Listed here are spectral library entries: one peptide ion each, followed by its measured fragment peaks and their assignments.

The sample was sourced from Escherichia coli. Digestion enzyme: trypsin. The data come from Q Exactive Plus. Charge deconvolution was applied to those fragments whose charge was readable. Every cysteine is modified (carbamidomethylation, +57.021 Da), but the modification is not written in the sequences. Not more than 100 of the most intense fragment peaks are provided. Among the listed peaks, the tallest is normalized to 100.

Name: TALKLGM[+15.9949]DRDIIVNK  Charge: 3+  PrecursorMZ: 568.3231
111.714=1
129.103=36 [y1-H2O+]
130.087=6 [y1-NH3+]
131.118=8
131.181=1
139.571=1
145.098=12 [a2+]
147.113=7 [y1+]
149.191=1
152.057=1
158.525=3
173.092=8 [b2+]
173.129=3
175.119=3
178.054=4
183.574=1
200.139=2
211.109=1
212.509=1
216.659=2
226.118=6
240.135=2
242.187=2
244.166=10
261.156=6 [y2+]
334.688=1
366.691=2
426.804=1
431.192=2
473.267=2 [y12+++]
510.959=7 [y13+++]
536.757=1
563.330=2
584.844=5
588.809=5 [y10++]
602.337=1
613.345=3
615.832=6 [b11++]
634.129=2
649.880=2
677.400=2
700.880=2 [y12-NH3++]
721.912=3 [b13++]
737.861=2
738.375=2
757.898=1
765.932=3 [y13++]
779.427=2
781.470=8
794.886=2
893.544=8
945.464=8
962.493=14
963.482=3
1289.689=21 [y11+]
1315.518=2
1343.729=5 [b12+]
1417.777=23 [y12+]
1638.957=33
1702.961=100 [p+]
Certainty: 0.99

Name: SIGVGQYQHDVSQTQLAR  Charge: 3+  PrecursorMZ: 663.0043
112.051=3
128.107=1
129.102=5
136.062=1
152.056=3
173.128=56 [a2+]
175.119=3 [y1+]
178.053=4
181.097=2
201.123=12 [b2+]
246.156=1 [y2+]
258.145=7 [b3+]
261.973=4
282.146=1
329.218=3
333.010=3
361.004=5
460.082=1
485.769=1
588.348=2 [y5+]
633.330=2
641.807=1
735.315=3
803.436=6 [y7+]
807.377=1
827.458=4
866.359=7
895.439=4
902.507=2 [y8+]
928.507=2
1017.526=2 [y9+]
1154.580=6 [y10+]
1445.709=8 [y12+]
1630.792=44 [y14+]
1729.857=5 [y15+]
1769.844=8 [y16-NH3+]
1786.883=100 [y16+]
Certainty: 0.99